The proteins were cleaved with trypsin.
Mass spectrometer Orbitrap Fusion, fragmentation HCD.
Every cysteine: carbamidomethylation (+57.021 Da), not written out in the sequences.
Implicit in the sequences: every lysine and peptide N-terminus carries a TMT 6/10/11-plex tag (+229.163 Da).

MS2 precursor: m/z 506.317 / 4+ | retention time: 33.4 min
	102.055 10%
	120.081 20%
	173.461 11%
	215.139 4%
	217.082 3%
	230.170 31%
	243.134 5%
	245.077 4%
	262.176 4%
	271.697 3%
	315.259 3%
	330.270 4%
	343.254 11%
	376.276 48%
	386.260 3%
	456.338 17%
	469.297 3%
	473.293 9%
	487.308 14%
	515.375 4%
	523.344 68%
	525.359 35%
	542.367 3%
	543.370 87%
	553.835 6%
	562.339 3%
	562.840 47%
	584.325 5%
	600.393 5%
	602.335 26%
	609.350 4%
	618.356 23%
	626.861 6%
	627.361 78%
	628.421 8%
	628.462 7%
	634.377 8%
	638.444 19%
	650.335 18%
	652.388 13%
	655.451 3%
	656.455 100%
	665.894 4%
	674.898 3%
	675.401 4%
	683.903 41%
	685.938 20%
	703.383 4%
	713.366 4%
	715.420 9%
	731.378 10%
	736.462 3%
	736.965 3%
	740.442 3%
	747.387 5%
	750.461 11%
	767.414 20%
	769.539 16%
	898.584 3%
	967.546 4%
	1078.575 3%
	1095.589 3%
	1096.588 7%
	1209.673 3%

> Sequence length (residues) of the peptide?
Peptide length = 11 residues.

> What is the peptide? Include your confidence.
LLSLLEKDEFK [99%]

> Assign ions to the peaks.
102.055 imm E; 120.081 imm F; 215.139 internal-LE-CO; 217.082 internal-DE-CO; 230.170 whole tag; 243.134 internal-LE; 245.077 internal-DE; 262.176 y2^2; 315.259 a1; 343.254 b1; 376.276 y1; 456.338 b2; 469.297 internal-EK-H2O; 473.293 internal-KD; 487.308 internal-EK; 515.375 a3; 523.344 y2; 525.359 b3-H2O; 543.370 b3; 553.835 y5-H2O^2; 562.840 y5^2; 584.325 internal-EKD-H2O; 600.393 internal-LEK; 602.335 internal-EKD; 618.356 y6-H2O^2; 627.361 y6^2; 628.421 b7^2; 628.462 a4; 634.377 y3-H2O; 638.444 b4-H2O; 652.388 y3; 656.455 b4; 674.898 y7-H2O^2; 675.401 y7-H2O^2 13C; 683.903 y7^2; 685.938 b8^2; 715.420 internal-LEKD; 731.378 internal-EKDE; 740.442 y8^2; 750.461 b9^2; 767.414 y4; 769.539 b5; 898.584 b6

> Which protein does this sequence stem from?
Sepiapterin reductase (SPR, P35270), residues 241 to 251.

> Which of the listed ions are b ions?
b1, b2, b3, b4, b5, b6, b7, b8 and b9.